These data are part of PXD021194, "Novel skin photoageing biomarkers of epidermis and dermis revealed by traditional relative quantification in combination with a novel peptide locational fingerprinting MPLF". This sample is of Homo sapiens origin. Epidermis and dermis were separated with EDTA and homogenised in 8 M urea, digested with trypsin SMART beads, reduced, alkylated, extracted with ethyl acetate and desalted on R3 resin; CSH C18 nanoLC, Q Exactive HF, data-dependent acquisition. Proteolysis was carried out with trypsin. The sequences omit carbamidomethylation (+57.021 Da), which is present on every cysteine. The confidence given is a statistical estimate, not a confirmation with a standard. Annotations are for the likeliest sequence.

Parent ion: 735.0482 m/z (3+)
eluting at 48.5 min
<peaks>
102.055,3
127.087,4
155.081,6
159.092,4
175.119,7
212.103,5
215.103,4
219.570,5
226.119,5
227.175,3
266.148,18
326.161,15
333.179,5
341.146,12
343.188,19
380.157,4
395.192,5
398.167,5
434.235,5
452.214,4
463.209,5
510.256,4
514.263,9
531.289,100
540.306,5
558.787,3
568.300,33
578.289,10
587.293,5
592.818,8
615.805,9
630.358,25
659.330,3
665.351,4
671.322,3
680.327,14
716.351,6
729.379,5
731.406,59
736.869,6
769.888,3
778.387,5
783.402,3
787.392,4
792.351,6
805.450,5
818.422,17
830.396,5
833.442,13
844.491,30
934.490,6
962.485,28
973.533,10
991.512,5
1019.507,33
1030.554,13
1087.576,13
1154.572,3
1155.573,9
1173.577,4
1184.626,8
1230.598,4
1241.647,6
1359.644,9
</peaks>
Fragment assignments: 175.119: y1 +R; 531.289: y5; 266.148: y5^2; 1230.598: b10; 615.805: b10^2; 514.263: y5-NH3; 729.379: precursor-NH3^3; 102.055: imm. E
Sequence: IPRDVYEDELVPVFEAVGR (prob. 0.40)
Precursor neutral mass: 2202.123 Da